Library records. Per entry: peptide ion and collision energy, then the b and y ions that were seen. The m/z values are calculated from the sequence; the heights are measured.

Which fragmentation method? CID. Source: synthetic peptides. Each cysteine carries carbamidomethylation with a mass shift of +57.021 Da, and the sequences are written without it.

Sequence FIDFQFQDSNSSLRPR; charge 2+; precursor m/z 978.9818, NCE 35
376.19 | 3 "b3"
458.75 | 4 "y8++"
523.26 | 1 "b4"
651.31 | 3 "b5"
653.83 | 2 "y11++"
715.42 | 2 "y6"
717.86 | 2 "y12++"
791.39 | 100 "y13++"
798.38 | 3 "b6"
829.46 | 1 "y7"
848.91 | 2 "y14++"
891.93 | 2 "b15++"
905.45 | 1 "y15++"
916.50 | 39 "y8"
926.44 | 3 "b7"
1031.52 | 2 "y9"
1041.47 | 6 "b8"
1685.79 | 3 "b14"

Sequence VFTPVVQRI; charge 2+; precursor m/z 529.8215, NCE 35
247.14 | 26 "b2"
288.20 | 4 "y2"
348.19 | 56 "b3"
356.23 | 20 "y6++"
406.75 | 60 "y7++"
416.26 | 7 "y3"
464.27 | 15 "b8++"
480.29 | 3 "y8++"
515.33 | 7 "y4"
544.31 | 2 "b5"
614.40 | 7 "y5"
643.38 | 3 "b6"
711.45 | 100 "y6"
771.44 | 2 "b7"
812.50 | 43 "y7"

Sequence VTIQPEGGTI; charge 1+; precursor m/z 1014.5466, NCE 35
442.27 | 5 "b4"
573.29 | 100 "y6"
668.36 | 7 "b6"
701.35 | 21 "y7"
725.38 | 5 "b7"
782.40 | 12 "b8"
814.43 | 12 "y8"
883.45 | 30 "b9"
915.48 | 1 "y9"

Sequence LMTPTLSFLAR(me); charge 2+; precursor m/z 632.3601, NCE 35
189.13 | 3 "y1"
245.13 | 13 "b2"
260.17 | 2 "y2"
346.18 | 32 "b3"
360.72 | 2 "y6++"
373.26 | 3 "y3"
411.25 | 2 "y7++"
443.23 | 2 "b4"
459.77 | 38 "y8++"
510.30 | 100 "y9++"
520.32 | 9 "y4"
544.28 | 4 "b5"
575.82 | 13 "y10++"
607.36 | 19 "y5"
657.36 | 6 "b6"
720.44 | 5 "y6"
744.40 | 5 "b7"
821.49 | 12 "y7"
891.46 | 2 "b8"
918.54 | 92 "y8"
1004.55 | 3 "b9"
1019.59 | 59 "y9"
1075.59 | 4 "b10"
1150.63 | 1 "y10"

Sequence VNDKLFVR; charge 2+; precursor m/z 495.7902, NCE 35
175.12 | 15 "y1"
214.12 | 13 "b2"
274.19 | 9 "y2"
329.15 | 16 "b3"
331.72 | 12 "y5++"
389.23 | 22 "y6++"
421.26 | 73 "y3"
446.26 | 100 "y7++"
457.24 | 8 "b4"
534.34 | 78 "y4"
570.32 | 15 "b5"
662.43 | 36 "y5"
717.39 | 6 "b6"
777.46 | 47 "y6"
816.46 | 10 "b7"
891.50 | 5 "y7"

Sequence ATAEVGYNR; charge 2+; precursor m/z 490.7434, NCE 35
173.09 | 7 "b2"
175.12 | 3 "y1"
289.16 | 7 "y2"
304.66 | 2 "y5++"
373.17 | 20 "b4"
404.70 | 18 "y7++"
452.23 | 19 "y3"
455.22 | 8 "y8++"
472.24 | 48 "b5"
509.25 | 100 "y4"
529.26 | 8 "b6"
608.32 | 42 "y5"
692.33 | 4 "b7"
737.36 | 14 "y6"
806.37 | 1 "b8"
808.39 | 26 "y7"

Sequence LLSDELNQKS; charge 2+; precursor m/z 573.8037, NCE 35
227.18 | 19 "b2"
234.14 | 5 "y2"
314.21 | 6 "b3"
362.20 | 4 "y3"
429.23 | 5 "b4"
460.72 | 9 "y8++"
476.25 | 20 "y4"
517.26 | 13 "y9++"
521.28 | 30 "b9++"
558.28 | 10 "b5"
589.33 | 9 "y5"
671.36 | 14 "b6"
718.37 | 10 "y6"
785.40 | 5 "b7"
833.40 | 10 "y7"
913.46 | 16 "b8"
920.43 | 100 "y8"
1033.52 | 4 "y9"

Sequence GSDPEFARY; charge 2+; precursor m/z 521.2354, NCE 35
182.08 | 5 "y1"
260.09 | 8 "b3"
338.18 | 10 "y2"
357.14 | 2 "b4"
391.70 | 100 "y6++"
409.22 | 12 "y3"
430.70 | 13 "b8++"
449.21 | 49 "y7++"
486.18 | 5 "b5"
556.29 | 10 "y4"
633.25 | 7 "b6"
685.33 | 4 "y5"
704.29 | 7 "b7"
782.38 | 55 "y6"
860.39 | 12 "b8"
897.41 | 8 "y7"

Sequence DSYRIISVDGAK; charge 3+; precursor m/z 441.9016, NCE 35
203.07 | 8 "b2"
245.14 | 2 "y5++"
261.62 | 1 "b4++"
275.17 | 3 "y3"
288.65 | 7 "y6++"
318.16 | 10 "b5++"
345.20 | 7 "y7++"
366.13 | 21 "b3"
374.70 | 44 "b6++"
390.20 | 9 "y4"
401.74 | 1 "y8++"
418.22 | 10 "b7++"
479.79 | 9 "y9++"
489.27 | 10 "y5"
522.23 | 3 "b4"
525.27 | 1 "b9++"
561.32 | 47 "y10++"
576.30 | 100 "y6"
604.84 | 3 "y11++"
635.31 | 26 "b5"
689.38 | 6 "y7"
748.40 | 5 "b6"

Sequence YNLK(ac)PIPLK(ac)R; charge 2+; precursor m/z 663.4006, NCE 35
278.11 | 8 "b2"
334.73 | 1 "y5++"
391.20 | 10 "b3"
468.31 | 8 "y7++"
524.85 | 15 "y8++"
555.36 | 29 "y4"
561.30 | 47 "b4"
668.45 | 1 "y5"
765.50 | 100 "y6"
771.44 | 16 "b6"
935.60 | 12 "y7"
1048.69 | 3 "y8"
1151.68 | 3 "b9"